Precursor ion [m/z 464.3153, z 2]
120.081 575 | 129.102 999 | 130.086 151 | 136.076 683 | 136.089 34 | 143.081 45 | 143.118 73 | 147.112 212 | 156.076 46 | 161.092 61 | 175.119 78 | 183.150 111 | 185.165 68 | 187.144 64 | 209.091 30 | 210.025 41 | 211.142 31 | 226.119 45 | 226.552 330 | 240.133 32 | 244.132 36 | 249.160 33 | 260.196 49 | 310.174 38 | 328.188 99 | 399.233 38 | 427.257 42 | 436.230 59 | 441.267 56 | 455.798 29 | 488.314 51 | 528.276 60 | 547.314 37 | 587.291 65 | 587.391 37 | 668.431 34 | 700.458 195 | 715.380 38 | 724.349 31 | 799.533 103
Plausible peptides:
1) KVIVDILK (prob. 99%)
PTMs: none | Calculated monoisotopic mass: 926.6165 Da | Precursor mass error: -0.4 ppm | Matched intensity: 37% | Cleavages seen: 4 of 7 | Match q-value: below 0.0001 | From protein: Zc3h12a-like Ribonuclease domain protein (Ferpe_0600, H9UB37)
Peak annotations: {"y1-18": 129.10, "y1": 147.11, "y6": 700.46, "y1-17": 130.09, "y7": 799.53, "y2": 260.20, "b6": 668.43, "b2-17": 211.14, "p-17^2+": 455.80}

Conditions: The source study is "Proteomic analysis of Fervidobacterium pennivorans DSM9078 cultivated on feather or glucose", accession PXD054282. The specimen is from Fervidobacterium pennivorans DSM 9078. Experimental condition: strain: DSM 9078; genome: CP003260. Digestion of the proteins employed trypsin. The spectra were recorded on Orbitrap Exploris 480.